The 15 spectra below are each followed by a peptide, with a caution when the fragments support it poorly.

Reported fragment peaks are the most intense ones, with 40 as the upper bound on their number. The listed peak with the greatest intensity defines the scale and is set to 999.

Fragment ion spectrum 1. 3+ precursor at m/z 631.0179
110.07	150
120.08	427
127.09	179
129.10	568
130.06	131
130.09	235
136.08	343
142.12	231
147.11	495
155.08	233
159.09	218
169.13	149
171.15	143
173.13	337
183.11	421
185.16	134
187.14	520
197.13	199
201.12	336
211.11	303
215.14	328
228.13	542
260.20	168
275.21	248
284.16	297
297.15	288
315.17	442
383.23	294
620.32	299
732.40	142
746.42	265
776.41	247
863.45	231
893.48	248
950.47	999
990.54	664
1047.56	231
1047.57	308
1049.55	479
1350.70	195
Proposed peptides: {"VAAAWKITGPFNMQIIK at M+3": "85%"}
Peak assignments: 147.11 (y1) | 260.20 (y2) | 187.14 (y3^2) | 746.42 (y6) | 893.48 (y7) | 990.54 (y8) | 1047.57 (y9) | 129.10 (y1-18) | 130.09 (y1-17) | 620.32 (b12-17^2) | 120.08 (imm F) | 159.09 (imm W)

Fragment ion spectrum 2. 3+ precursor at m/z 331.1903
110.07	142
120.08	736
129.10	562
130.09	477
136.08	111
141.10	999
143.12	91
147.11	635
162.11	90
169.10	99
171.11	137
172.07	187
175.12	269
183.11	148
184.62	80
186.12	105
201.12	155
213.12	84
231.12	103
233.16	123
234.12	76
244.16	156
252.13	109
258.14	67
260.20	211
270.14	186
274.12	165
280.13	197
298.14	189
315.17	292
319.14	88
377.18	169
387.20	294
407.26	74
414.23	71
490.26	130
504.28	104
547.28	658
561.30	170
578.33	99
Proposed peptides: {"K(+57.02)EVGNFIK": "75%"}
Peak assignments: 147.11 (y1) | 260.20 (y2) | 407.26 (y3) | 578.33 (y5) | 315.17 (b2) | 414.23 (b3) | 129.10 (y1-18) | 130.09 (y1-17) | 504.28 (y4-17) | 561.30 (y5-17) | 298.14 (b2-17) | 319.14 (internal GNF) | 120.08 (imm F)

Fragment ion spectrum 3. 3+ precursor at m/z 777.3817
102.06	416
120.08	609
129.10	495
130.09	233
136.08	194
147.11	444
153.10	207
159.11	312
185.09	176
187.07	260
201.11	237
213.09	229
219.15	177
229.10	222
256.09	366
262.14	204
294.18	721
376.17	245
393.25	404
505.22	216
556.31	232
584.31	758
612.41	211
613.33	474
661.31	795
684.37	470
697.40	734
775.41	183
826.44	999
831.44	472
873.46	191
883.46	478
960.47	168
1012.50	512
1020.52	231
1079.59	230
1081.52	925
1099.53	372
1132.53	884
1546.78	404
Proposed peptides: {"RIGQEVEGDLVGDEFAGYVFK at M+2": "80%", "RIGQ(+0.98)EVEGDLVGDEFAGYVFK at M+1": "10%"}
Either deamidation, or the instrument picked a heavier isotope.
Peak assignments under the best match: 147.11 (y1) | 294.18 (y2) | 393.25 (y3) | 556.31 (y4) | 613.33 (y5) | 684.37 (y6) | 831.44 (y7) | 960.47 (y8) | 1132.53 (y10) | 584.31 (b5) | 129.10 (y1-18) | 130.09 (y1-17) | 102.06 (imm E) | 120.08 (imm F) | 136.08 (imm Y)

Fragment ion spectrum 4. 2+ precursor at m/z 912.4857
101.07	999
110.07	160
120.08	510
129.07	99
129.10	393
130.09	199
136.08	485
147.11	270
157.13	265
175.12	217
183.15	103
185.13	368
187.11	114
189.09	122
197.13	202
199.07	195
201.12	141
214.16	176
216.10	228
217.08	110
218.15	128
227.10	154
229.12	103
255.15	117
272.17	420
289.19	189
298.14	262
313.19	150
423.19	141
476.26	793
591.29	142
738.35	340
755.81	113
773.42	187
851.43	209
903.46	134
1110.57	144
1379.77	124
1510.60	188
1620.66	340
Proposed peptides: not identified

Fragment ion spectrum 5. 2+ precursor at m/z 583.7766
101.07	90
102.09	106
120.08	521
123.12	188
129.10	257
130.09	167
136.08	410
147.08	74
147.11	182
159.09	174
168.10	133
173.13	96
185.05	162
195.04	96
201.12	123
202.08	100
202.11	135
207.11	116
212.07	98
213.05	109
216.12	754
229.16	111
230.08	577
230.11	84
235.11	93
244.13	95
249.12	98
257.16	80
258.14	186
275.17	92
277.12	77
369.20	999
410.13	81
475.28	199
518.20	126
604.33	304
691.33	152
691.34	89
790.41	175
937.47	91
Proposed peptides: unidentified

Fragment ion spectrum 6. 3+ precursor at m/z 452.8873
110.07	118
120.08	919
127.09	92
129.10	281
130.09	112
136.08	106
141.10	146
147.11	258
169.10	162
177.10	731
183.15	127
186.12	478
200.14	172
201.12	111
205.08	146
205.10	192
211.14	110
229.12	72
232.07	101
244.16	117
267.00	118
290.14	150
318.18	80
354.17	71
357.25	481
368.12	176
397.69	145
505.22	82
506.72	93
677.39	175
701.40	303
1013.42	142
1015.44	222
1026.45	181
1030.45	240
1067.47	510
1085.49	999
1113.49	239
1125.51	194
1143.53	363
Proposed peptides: {"NVLIEQSFGSPK + a calcium ion in place of two protons (+37.947 Da) (site open)": "30%"}
Peak assignments: 147.11 (y1) | 244.16 (y2) | 1030.45 (y9) | 1143.53 (y10) | 1026.45 (b9) | 1113.49 (b10) | 129.10 (y1-18) | 130.09 (y1-17) | 1013.42 (y9-17) | 506.72 (y9-18^2) | 1125.51 (y10-18) | 186.12 (a2) | 1085.49 (a10) | 120.08 (imm F)

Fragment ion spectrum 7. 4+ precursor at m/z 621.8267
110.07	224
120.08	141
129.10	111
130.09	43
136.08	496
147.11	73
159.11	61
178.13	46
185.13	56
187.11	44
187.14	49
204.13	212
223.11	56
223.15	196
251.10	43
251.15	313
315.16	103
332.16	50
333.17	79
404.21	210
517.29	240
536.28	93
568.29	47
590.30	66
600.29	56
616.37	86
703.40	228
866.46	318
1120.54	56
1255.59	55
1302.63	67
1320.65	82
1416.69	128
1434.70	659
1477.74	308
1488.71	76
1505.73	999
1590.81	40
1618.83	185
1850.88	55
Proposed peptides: {"HLGLQENADRISAAVYEVIAEGK at M+1": "60%", "HLGLQEN(+0.98)ADRISAAVYEVIAEGK": "20%", "HLGLQ(+0.98)ENADRISAAVYEVIAEGK": "5%"}
Peak assignments under the best match: 147.11 (y1) | 204.13 (y2) | 333.17 (y3) | 404.21 (y4) | 517.29 (y5) | 616.37 (y6) | 251.15 (b2) | 129.10 (y1-18) | 130.09 (y1-17) | 187.11 (y2-17) | 315.16 (y3-18) | 1850.88 (b17-17) | 223.15 (a2) | 110.07 (imm H) | 136.08 (imm Y)

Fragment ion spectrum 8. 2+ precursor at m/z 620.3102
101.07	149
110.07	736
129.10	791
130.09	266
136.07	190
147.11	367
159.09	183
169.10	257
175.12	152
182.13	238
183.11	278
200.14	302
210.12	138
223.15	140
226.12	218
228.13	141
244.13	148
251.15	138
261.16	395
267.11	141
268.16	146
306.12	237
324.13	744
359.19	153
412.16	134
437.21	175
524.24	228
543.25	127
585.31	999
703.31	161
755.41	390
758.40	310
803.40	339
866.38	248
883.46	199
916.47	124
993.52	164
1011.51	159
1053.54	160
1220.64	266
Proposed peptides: {"AN(+0.98)HIHEYLNK": "95%"}
Peak assignments: 147.11 (y1) | 261.16 (y2) | 803.40 (y6) | 1053.54 (y8) | 324.13 (b3) | 437.21 (b4) | 703.31 (b6) | 866.38 (b7) | 129.10 (y1-18) | 130.09 (y1-17) | 244.13 (y2-17) | 306.12 (b3-18) | 543.25 (internal IHEY) | 110.07 (imm H) | 136.07 (imm Y)

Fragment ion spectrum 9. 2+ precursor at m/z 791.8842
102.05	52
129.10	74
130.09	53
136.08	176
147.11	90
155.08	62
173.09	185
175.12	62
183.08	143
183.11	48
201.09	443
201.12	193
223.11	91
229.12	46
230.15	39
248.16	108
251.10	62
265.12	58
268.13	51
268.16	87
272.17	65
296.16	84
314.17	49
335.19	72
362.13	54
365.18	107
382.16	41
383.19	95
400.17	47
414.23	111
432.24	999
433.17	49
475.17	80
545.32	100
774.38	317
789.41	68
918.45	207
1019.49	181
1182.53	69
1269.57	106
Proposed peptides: unassigned

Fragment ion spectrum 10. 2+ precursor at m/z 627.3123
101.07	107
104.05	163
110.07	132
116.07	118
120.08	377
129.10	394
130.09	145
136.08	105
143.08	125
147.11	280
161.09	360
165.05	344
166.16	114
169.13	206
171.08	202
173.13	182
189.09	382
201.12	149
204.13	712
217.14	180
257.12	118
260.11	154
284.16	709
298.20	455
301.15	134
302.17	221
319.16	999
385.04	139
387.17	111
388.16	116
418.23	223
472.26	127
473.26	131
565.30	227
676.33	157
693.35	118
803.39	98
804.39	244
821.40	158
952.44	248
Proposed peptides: {"TSLMQQFVN(+0.98)GK": "99%"}
Peak assignments: 147.11 (y1) | 204.13 (y2) | 319.16 (y3) | 418.23 (y4) | 565.30 (y5) | 693.35 (y6) | 821.40 (y7) | 952.44 (y8) | 189.09 (b2) | 302.17 (b3) | 129.10 (y1-18) | 130.09 (y1-17) | 301.15 (y3-18) | 676.33 (y6-17) | 804.39 (y7-17) | 171.08 (b2-18) | 284.16 (b3-18) | 161.09 (a2) | 173.13 (internal SL-28) | 201.12 (internal SL) | 257.12 (internal QQ) | 260.11 (internal MQ) | 388.16 (internal MQQ) | 101.07 (imm Q) | 104.05 (imm M) | 120.08 (imm F)

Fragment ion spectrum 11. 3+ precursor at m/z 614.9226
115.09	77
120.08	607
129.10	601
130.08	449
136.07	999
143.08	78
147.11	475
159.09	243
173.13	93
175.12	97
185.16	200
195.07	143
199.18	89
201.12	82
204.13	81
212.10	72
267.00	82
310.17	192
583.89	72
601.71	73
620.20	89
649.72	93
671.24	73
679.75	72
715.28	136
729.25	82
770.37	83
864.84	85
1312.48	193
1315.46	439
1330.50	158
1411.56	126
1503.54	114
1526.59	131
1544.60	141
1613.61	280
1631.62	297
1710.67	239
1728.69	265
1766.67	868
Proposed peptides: {"NPSEVTQDEYNAFYK plus a calcium ion in place of two protons (+37.947 Da), site not determined": "40%"}
Peak assignments: 147.11 (y1) | 310.17 (y2) | 1544.60 (y12) | 1631.62 (y13) | 1728.69 (y14) | 864.84 (y14^2) | 212.10 (b2) | 1315.46 (b11) | 129.10 (y1-18) | 130.08 (y1-17) | 1526.59 (y12-18) | 1613.61 (y13-18) | 1710.67 (y14-18) | 195.07 (b2-17) | 173.13 (internal VT-28) | 201.12 (internal VT) | 120.08 (imm F) | 136.07 (imm Y)

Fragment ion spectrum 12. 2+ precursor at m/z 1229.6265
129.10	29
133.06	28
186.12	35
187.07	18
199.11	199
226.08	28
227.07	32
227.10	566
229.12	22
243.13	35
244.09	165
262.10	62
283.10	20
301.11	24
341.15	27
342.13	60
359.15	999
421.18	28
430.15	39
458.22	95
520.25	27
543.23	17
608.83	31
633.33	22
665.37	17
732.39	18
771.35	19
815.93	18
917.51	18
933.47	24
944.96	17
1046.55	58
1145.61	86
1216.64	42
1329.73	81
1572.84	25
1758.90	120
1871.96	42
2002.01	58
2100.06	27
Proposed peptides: no confident match

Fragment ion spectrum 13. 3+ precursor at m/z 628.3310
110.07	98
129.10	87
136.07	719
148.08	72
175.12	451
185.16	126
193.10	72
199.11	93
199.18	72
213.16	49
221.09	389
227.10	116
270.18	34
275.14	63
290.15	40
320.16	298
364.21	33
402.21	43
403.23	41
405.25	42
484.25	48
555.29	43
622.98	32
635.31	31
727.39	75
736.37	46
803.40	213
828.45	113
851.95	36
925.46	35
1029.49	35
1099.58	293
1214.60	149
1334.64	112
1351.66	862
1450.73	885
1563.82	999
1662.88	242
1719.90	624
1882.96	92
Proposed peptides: {"YGVIVHDRN(+0.98)TPNLIDR": "98%"}
Peak assignments: 175.12 (y1) | 290.15 (y2) | 403.23 (y3) | 364.21 (y6^2) | 828.45 (y7) | 1099.58 (y9) | 1214.60 (y10) | 1351.66 (y11) | 1450.73 (y12) | 1563.82 (y13) | 1662.88 (y14) | 1719.90 (y15) | 221.09 (b2) | 320.16 (b3) | 1334.64 (y11-17) | 193.10 (a2) | 1882.96 (prec) | 185.16 (internal VI-28) | 199.11 (internal TP) | 213.16 (internal VI) | 270.18 (internal GVI) | 110.07 (imm H) | 136.07 (imm Y)

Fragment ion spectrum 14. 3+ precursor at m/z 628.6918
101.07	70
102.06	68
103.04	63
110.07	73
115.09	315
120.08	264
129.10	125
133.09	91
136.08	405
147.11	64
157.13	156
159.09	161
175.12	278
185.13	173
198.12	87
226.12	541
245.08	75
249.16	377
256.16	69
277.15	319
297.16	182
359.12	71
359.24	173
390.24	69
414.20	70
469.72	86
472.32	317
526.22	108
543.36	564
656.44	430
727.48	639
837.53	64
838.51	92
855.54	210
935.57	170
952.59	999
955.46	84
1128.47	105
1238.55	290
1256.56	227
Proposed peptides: {"IYLANN(+0.98)ELPQALALAIR": "50%", "IYLAN(+0.98)NELPQALALAIR": "45%"}
The doubt is over which residue is modified.
Peak assignments under the best match: 175.12 (y1) | 359.24 (y3) | 472.32 (y4) | 543.36 (y5) | 656.44 (y6) | 727.48 (y7) | 855.54 (y8) | 952.59 (y9) | 277.15 (b2) | 390.24 (b3) | 838.51 (y8-17) | 935.57 (y9-17) | 249.16 (a2) | 157.13 (internal LA-28) | 185.13 (internal LA) | 198.12 (internal PQ-28) | 226.12 (internal PQ) | 245.08 (internal N(+0.98)E) | 256.16 (internal ALA) | 297.16 (internal PQA) | 359.12 (internal NN(+0.98)E) | 414.20 (internal LANN(+0.98)) | 101.07 (imm Q) | 102.06 (imm E) | 136.08 (imm Y)

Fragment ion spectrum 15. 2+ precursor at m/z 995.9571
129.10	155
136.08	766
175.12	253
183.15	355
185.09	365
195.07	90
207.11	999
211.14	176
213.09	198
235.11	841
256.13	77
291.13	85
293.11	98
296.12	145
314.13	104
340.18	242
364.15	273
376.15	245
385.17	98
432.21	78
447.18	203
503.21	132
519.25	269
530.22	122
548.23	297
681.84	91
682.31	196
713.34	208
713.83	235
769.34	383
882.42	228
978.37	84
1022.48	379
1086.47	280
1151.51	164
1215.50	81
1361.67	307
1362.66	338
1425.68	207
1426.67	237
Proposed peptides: {"AYETTPLEGM(+15.99)LSYSQQ(+0.98)R": "55%", "AYETTPLEGM(+15.99)LSYSQ(+0.98)QR": "40%"}
The doubt is over which residue is modified.
Peak assignments under the best match: 175.12 (y1) | 432.21 (y3) | 519.25 (y4) | 682.31 (y5) | 769.34 (y6) | 882.42 (y7) | 1086.47 (y9) | 1425.68 (y12) | 713.34 (y12^2) | 235.11 (b2) | 364.15 (b3) | 1022.48 (y9-64) | 1361.67 (y12-64) | 447.18 (b4-18) | 548.23 (b5-18) | 207.11 (a2) | 183.15 (internal PL-28) | 211.14 (internal PL) | 293.11 (internal YE) | 340.18 (internal PLE) | 136.08 (imm Y)

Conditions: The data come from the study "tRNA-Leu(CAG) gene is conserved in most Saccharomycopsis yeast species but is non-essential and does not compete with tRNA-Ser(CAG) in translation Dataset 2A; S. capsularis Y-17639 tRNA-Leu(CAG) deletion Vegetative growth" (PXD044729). The material is from Saccharomycopsis capsularis. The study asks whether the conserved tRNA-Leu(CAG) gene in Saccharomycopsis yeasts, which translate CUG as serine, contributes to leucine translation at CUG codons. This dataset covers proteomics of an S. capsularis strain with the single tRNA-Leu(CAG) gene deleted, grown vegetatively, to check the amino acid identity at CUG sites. The peptides result from digestion with trypsin. Instrument = Q Exactive. Fragments with a clear isotope pattern were recalculated as singly charged ions.